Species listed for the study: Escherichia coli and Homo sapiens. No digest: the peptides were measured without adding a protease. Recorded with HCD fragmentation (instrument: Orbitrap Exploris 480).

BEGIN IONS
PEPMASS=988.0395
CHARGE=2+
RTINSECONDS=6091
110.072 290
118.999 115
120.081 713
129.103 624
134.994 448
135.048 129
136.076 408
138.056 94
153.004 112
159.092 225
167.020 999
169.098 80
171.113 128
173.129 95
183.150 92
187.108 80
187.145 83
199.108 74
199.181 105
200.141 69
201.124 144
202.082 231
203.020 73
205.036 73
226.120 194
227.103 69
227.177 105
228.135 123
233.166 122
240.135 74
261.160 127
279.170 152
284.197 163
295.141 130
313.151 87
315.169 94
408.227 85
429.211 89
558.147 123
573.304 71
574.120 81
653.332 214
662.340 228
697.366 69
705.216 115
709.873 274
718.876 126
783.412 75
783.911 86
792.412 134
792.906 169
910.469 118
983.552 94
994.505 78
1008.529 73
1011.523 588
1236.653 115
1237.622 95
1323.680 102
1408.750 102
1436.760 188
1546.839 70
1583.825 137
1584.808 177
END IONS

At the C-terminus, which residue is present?
It is phenylalanine (F).

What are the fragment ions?
  279.170 y_2 +LF
  1546.839 y_13
  202.082 b_2 +SN
  315.169 b_3 +L
  429.211 b_4 +N
  910.469 b_8
  1011.523 b_9 +T
  1236.653 b_11 +PQ
  1323.680 b_12 +S
  662.340 b_12^2
  1436.760 b_13 +L
  718.876 b_13^2
  1583.825 b_14 +F
  792.412 b_14^2
  261.160 y_2-H2O
  994.505 b_9-NH3
  653.332 b_12-H2O^2
  709.873 b_13-H2O^2
  783.412 b_14-H2O^2
  783.911 b_14-NH3^2
  1408.750 a_13
  295.141 internal-PQS-H2O
  313.151 internal-PQS
  573.304 internal-PQSLF
  120.081 immonium F

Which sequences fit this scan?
{"SNLNPERVTPQSLFILF": "high"}

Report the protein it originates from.
Polypyrimidine tract-binding protein 1 (PTBP1, P26599, Homo sapiens), residues 368 to 384.

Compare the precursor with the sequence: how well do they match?
m/z calculated: 988.0360. Resulting error: +3.5 ppm.

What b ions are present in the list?
b2, b3, b4, b8, b9, b11, b12, b13 and b14.

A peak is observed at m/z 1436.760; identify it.
The peak at m/z 1436.760 is the ion b_13, which here means the first 13 residues (SNLNPERVTPQSL), charge 1+.